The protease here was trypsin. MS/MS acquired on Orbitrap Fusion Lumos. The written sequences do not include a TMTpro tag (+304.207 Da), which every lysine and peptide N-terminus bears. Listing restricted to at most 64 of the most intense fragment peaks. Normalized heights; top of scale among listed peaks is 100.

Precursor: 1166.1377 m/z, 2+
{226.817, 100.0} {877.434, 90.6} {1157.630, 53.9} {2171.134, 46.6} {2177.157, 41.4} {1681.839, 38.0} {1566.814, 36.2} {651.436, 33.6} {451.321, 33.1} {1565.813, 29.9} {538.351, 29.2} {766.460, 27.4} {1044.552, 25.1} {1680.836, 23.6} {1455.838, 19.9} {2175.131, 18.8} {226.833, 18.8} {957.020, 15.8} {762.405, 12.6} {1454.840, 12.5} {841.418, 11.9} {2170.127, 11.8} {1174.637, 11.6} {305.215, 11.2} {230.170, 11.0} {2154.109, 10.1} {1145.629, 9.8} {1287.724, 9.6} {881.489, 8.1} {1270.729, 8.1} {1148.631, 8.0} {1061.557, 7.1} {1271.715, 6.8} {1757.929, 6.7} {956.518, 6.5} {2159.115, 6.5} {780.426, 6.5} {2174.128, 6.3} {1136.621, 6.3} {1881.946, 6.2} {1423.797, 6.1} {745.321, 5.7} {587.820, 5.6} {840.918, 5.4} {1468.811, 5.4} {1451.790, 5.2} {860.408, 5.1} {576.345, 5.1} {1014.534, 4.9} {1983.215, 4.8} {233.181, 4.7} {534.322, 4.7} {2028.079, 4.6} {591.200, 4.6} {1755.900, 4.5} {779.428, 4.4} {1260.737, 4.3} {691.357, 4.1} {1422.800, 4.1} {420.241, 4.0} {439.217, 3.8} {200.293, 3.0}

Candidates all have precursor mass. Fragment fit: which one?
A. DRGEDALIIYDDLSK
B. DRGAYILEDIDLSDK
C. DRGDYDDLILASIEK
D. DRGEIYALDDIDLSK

The answer is A.

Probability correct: 99%
Identified fragments: 305.215 tag ion, 420.241 b1+, 451.321 y1+, 538.351 y2+, 576.345 b2+, 587.820 b8++, 651.436 y3+, 762.405 b4+, 766.460 y4+, 840.918 b12++, 860.408 b5-NH3+, 877.434 b5+, 881.489 y5+, 956.518 y14++, 1044.552 y6+, 1061.557 b7+, 1157.630 y7+, 1174.637 b8+, 1270.729 y8+, 1287.724 b9+, 1454.840 y10+, 1455.838 y10+ iso1, 1565.813 b11+, 1566.814 b11+ iso1, 1680.836 b12+, 1681.839 b12+ iso1